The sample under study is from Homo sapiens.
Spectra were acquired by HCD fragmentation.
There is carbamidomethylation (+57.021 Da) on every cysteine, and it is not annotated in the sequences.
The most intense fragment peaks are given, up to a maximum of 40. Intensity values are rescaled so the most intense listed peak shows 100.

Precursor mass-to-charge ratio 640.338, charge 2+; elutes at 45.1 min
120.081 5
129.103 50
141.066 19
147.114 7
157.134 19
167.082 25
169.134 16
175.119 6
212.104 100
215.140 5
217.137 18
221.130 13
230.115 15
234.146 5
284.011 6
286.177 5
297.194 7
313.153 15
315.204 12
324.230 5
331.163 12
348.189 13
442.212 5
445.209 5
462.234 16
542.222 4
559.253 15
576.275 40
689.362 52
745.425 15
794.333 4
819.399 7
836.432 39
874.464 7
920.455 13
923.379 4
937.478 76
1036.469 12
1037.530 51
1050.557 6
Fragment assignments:
* 147.114 = y1 +K
* 234.146 = y2 +S
* 348.189 = y3 +N
* 462.234 = y4 +N
* 576.275 = y5 +N
* 689.362 = y6 +I
* 836.432 = y7 +F
* 937.478 = y8 +T
* 1050.557 = y9 +I
* 230.115 = b3 +GTA
* 129.103 = y1-H2O
* 331.163 = y3-NH3
* 445.209 = y4-NH3
* 559.253 = y5-NH3
* 819.399 = y7-NH3
* 920.455 = y8-NH3
* 141.066 = b2-H2O
* 212.104 = b3-H2O
* 215.140 = internal IT
* 286.177 = internal TAI
* 120.081 = imm(F)
Best candidate: GTAITFINNNSK, confident, 99%
Modified residues: none
Chemical formula: C55H90N16O19
Matched intensity: 67%
Backbone bonds with an ion: 9 of 11
Protein's organism: Homo sapiens
Neutral mass: 1278.661 Da